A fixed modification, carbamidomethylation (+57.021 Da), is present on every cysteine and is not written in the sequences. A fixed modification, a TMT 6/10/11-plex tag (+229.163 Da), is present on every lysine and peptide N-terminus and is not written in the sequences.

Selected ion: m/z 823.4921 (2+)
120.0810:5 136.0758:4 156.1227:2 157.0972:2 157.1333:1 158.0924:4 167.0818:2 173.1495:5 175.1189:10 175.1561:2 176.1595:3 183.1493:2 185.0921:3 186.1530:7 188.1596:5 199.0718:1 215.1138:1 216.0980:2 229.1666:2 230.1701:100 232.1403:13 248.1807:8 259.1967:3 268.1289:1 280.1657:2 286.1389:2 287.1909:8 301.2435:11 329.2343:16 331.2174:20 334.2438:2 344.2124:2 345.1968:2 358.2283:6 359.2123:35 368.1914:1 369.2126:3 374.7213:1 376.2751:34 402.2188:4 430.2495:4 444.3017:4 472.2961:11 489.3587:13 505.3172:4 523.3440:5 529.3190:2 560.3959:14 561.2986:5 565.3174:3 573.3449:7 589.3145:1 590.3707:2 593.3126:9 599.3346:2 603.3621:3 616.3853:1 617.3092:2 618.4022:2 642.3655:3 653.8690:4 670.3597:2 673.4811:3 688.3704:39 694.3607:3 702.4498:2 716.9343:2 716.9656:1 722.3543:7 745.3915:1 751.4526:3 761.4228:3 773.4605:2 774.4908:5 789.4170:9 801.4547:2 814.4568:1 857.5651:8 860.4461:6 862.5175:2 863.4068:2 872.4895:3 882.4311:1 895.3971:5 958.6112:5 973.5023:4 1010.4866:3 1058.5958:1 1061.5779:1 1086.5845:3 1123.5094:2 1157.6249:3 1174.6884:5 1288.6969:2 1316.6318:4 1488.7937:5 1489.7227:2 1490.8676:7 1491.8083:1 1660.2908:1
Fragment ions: 376.2751 = y1 +K; 489.3587 = y2 +I; 774.4908 = y5 +PST; 958.6112 = y7 +LA; 1174.6884 = y9 +TN[Deamidated]; 359.2123 = b1 +E; 472.2961 = b2 +I; 573.3449 = b3 +T; 688.3704 = b4 +N[Deamidated]; 801.4547 = b5 +L; 872.4895 = b6 +A; 1157.6249 = b9 +PST; 670.3597 = b4-H2O; 331.2174 = a1; 444.3017 = a2; 773.4605 = a5; 268.1289 = internal PST-H2O; 286.1389 = internal PST; 369.2126 = internal LAPS; 230.1701 = tag ion
Candidates, best first:
1. EITN[Deamidated]LAPSTIK: 99%
Elemental formula: C68[13C]8H130N14[15N]2O23; Monoisotopic mass: 1644.9704 Da; Error: -0.4 ppm; Intensity explained: 49%

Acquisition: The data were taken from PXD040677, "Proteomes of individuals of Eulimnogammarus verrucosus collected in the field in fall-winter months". The sample: organism: Eulimnogammarus verrucosus; material: whole body; setting: lake littoral, field collected. For digestion, trypsin was used. The data come from Q Exactive HF. The peak lists were processed by MaxQuant, which moves fragments of known charge to their 1+ m/z.